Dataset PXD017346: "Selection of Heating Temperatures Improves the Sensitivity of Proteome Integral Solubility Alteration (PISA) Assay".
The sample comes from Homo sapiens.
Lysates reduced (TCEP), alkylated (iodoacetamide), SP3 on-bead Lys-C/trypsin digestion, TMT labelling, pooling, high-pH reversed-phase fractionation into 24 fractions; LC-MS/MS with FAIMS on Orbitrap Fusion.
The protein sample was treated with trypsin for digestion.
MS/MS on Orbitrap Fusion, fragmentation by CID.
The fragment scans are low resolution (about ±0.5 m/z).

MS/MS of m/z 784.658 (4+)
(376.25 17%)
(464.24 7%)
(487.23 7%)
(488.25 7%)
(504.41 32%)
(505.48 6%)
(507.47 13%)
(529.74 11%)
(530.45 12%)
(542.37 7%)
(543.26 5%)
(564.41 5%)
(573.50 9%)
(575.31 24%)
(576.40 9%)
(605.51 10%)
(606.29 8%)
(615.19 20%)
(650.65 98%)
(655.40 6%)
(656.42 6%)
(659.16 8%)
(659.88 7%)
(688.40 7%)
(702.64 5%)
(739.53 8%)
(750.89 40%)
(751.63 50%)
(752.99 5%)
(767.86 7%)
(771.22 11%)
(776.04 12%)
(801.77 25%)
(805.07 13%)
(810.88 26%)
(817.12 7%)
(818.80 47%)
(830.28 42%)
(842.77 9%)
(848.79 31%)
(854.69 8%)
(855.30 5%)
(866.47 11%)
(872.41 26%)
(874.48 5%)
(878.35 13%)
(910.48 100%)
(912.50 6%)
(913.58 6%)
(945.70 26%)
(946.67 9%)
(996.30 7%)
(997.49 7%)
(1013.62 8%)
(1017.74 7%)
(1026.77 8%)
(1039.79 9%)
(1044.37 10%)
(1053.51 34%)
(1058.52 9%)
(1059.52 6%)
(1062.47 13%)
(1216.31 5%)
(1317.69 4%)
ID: [+229.1629]-MEDPGSVLSTAC[+57.0215]GTPGYVAPEVLAQK[+229.1629] - 0.99
Formula: C131[13C]8H225N31[15N]2O44S2
Monoisotopic mass: 3134.6034 Da
Intensity explained: 48%
Bonds covered: 14 of 25
Protein: Calcium/calmodulin-dependent protein kinase type 1 (CAMK1, Q14012)
Peak assignments:
376.25  y1
504.41  y2
575.31  y3
688.40  y4
1013.62  y7
507.47  y7 2+
750.89  y12 2+
801.77  y13 2+
830.28  y14 2+
910.48  y15 2+
945.70  y16 2+
996.30  y17 2+
1039.79  y18 2+
605.51  b3
1058.52  b8
573.50  b9 2+
1317.69  b11
739.53  b12 2+
767.86  b13 2+
818.80  b14 2+
1026.77  b18 2+
1062.47  b19 2+
1017.74  b18-H2O 2+
505.48  y2 isotope
576.40  y3 isotope
1059.52  b8 isotope